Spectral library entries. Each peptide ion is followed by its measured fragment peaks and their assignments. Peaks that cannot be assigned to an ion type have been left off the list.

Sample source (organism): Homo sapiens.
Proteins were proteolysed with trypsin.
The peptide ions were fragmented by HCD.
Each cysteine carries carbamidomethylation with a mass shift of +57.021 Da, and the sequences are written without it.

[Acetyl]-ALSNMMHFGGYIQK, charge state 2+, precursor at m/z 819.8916
110.071 20 imm H
129.102 36 y1-18
130.086 25 y1-17
136.076 29 imm Y
147.113 31 y1
199.144 100 a2
202.082 13 internal SN
209.128 18 b2-18
227.139 38 b2
242.150 10 internal IQ
257.161 46 y2-18
258.145 77 y2-17
275.171 34 y2
285.134 12 internal HF
296.160 17 b3-18
314.170 13 b3
333.122 11 internal SNM
388.255 13 y3
410.203 41 b4-18
425.181 11 internal FGGY
428.213 37 b4
559.254 55 b5
665.361 33 y6
690.293 12 b6
812.429 43 y7
827.353 32 b7
949.489 40 y8
974.420 13 b8
1080.529 22 y9
1088.463 30 b10
1211.572 10 y10
1223.532 23 a11
1251.528 31 b11
1325.613 11 y11
1412.645 23 y12
Posterior probability: 0.99

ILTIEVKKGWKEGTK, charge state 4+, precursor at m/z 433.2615
129.103 26 y1-18
130.086 3 y1-17
147.113 5 y1
187.144 100 internal LT-28
197.129 4 internal LT-18
199.181 70 a2
215.139 34 internal LT
227.175 20 b2
228.172 4 internal VK
243.134 4 internal IE
257.197 2 internal KK
305.182 9 y3
310.213 4 b3-18
344.182 5 internal TIE
387.564 3 y10^3+
403.212 2 y7^2+
416.214 3 y4-18
428.759 2 parent-18^4+
468.272 6 y12^3+
500.299 2 internal KKGW
501.957 34 y13^3+
522.301 2 y9-18^2+
531.309 7 y9^2+
539.651 19 y14^3+
562.321 3 y5
571.842 2 y10-18^2+
580.843 15 y10^2+
636.360 33 y11-18^2+
645.365 59 y11^2+
692.900 4 y12-18^2+
701.907 25 y12^2+
748.405 3 y6
752.431 12 y13^2+
787.409 3 y7-18
805.420 14 y7
915.501 2 y8-18
933.517 8 y8
Posterior probability: 0.99

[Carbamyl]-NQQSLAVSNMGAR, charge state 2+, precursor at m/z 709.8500
175.120 11 y1
257.126 13 internal QQ
269.090 11 b2-17
286.116 24 b2
303.178 5 y3
397.147 4 b3-17
414.173 12 b3
417.193 3 y4-17
434.221 5 y4
483.194 21 b4-18
484.184 4 b4-17
501.210 16 b4
548.265 11 y5
596.277 14 b5-18
622.314 12 y12-18^2+
635.296 87 y6
685.329 5 b6
734.362 64 y7
805.401 100 y8
918.487 39 y9
987.501 4 y10-18
1005.521 56 y10
1116.542 3 y11-17
1133.577 20 y11
Posterior probability: 0.99